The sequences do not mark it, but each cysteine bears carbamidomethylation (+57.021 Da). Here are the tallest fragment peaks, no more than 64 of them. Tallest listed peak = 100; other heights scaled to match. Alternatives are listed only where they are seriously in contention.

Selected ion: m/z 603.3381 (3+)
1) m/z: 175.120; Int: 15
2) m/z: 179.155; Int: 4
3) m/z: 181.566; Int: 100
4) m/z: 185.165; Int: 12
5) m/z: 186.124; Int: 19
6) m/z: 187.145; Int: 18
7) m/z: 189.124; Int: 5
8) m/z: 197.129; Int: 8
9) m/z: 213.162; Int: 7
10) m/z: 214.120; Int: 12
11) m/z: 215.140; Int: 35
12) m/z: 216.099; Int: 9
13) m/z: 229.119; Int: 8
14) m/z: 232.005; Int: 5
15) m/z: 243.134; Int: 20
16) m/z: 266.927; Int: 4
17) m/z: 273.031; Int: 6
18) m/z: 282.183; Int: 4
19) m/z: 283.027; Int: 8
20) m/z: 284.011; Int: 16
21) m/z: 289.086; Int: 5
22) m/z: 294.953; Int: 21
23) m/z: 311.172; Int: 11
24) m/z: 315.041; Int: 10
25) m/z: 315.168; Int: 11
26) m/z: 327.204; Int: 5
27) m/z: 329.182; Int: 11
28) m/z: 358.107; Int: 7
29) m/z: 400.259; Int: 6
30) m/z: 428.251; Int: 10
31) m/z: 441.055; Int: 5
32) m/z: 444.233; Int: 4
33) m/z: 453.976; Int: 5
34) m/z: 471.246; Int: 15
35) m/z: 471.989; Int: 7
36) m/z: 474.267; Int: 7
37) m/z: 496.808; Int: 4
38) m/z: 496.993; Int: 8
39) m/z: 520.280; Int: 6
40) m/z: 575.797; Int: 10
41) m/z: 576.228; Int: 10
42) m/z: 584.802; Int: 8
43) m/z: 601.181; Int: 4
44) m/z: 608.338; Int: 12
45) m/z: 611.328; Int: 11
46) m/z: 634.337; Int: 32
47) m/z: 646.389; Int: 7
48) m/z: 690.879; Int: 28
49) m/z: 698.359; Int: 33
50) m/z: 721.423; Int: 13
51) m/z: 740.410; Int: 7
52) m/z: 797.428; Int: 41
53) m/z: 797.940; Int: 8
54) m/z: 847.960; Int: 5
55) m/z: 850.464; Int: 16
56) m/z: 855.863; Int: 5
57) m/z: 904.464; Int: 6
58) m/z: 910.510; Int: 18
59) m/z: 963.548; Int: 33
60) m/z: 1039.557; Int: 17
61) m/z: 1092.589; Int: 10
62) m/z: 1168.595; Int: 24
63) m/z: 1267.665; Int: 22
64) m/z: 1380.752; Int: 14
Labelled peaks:
y1 +R: 175.12
y4 +ALD: 474.27
y5 +H: 611.33
y6 +S: 698.36
y7 +V: 797.43
y8 +I: 910.51
y9 +E: 1039.56
y9++: 520.28
y10 +E: 1168.60
y10++: 584.80
y11 +V: 1267.67
y11++: 634.34
y12 +I: 1380.75
y12++: 690.88
y13++ +V: 740.41
y15++ +TN: 847.96
b2 +LT: 215.14
b3 +N: 329.18
b4 +V: 428.25
y10-H2O++: 575.80
b2-H2O: 197.13
b3-H2O: 311.17
a2: 187.15
a4: 400.26
int. VI-CO: 185.17
int. NV-CO: 186.12
int. VI: 213.16
int. NV: 214.12
int. TN: 216.10
int. VE: 229.12
int. EI: 243.13
int. TNV: 315.17
int. NVI: 327.20
int. IVEE: 471.25
Sequence: LTNVIVEEIVSHALDR, 0.99
Mods: none | Molecular formula: C79H134N22O26 | Theoretical neutral mass: 1806.9840 Da | Explained intensity: 59% | Bonds covered: 13 of 15 | Protein's organism: Saccharomyces cerevisiae | Neutral mass: 1806.992 Da

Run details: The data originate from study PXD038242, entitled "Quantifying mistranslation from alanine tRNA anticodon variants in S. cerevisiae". Species sampled: Saccharomyces cerevisiae. Conditions of this sample: material: cells; medium: medium lacking leucine and uracil. The sample was digested using trypsin. MS/MS on Orbitrap Eclipse, fragmentation by HCD.